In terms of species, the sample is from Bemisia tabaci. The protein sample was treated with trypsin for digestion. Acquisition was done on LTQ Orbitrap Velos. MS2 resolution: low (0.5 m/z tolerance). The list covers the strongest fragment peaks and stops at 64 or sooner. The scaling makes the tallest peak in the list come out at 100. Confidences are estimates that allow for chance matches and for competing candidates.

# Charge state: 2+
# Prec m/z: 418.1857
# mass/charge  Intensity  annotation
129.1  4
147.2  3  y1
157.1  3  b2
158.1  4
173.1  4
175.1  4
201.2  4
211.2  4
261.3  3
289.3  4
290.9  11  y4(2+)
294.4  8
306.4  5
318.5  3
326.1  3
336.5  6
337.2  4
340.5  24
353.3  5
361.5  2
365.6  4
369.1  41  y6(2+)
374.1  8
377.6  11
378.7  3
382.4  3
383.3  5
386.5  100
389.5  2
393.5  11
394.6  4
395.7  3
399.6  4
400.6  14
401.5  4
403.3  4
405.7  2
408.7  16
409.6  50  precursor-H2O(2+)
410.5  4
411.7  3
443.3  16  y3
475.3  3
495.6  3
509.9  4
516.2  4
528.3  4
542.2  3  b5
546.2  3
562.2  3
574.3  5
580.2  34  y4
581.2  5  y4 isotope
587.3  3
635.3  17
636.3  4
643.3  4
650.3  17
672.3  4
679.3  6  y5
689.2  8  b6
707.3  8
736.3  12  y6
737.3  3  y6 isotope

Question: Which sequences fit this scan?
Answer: VGVHC[+45.9877]M[+15.9949]K [0.99]